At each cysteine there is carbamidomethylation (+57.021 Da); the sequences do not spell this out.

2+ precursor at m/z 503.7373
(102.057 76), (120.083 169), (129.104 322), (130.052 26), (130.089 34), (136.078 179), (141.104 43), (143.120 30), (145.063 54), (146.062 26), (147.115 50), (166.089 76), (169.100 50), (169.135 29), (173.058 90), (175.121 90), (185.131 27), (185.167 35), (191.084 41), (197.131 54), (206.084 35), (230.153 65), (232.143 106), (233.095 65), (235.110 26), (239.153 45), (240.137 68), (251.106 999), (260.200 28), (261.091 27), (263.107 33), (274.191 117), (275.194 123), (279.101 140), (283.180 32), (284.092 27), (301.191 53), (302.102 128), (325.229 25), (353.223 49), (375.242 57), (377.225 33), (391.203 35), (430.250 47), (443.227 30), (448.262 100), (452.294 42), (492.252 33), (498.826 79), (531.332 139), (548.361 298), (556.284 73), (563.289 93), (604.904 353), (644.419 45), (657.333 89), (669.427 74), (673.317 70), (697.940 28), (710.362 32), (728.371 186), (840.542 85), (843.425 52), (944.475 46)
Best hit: DYATKFDF
ID confidence: high
Mods: none; Elemental formula: C48H63N9O15; Calculated mass: 1005.4444 Da; Share of listed intensity explained: 39%; Bond coverage: 4 of 7; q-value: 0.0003; Taxon: Carnobacterium divergens; Measured neutral mass: 1005.460 Da
Peak annotations:
Imm-F	120.08
Imm-Y	136.08
y(1)+	166.09
a(2)+	251.11
b(2)-H2O+	261.09
y(2)-H2O+	263.11
b(2)+	279.10
internal ATK-H2O	283.18
internal ATK	301.19
internal TKF	377.23
internal KFD	391.20
internal ATKF	448.26
internal TKFD	492.25
y(4)+	556.28
y(5)+	657.33
y(6)-H2O+	710.36
y(6)+	728.37

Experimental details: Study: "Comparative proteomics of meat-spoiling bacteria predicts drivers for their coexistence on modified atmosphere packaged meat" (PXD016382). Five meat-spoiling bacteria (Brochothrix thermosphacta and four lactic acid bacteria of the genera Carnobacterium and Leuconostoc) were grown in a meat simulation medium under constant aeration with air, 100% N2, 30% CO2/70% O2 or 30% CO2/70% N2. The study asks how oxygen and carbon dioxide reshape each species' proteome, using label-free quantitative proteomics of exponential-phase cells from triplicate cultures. The sample: material: bacterial cells; medium: meat simulation medium; time: exponential growth phase. The proteins were cleaved with trypsin. Data were collected with HCD fragmentation on Q Exactive HF-X.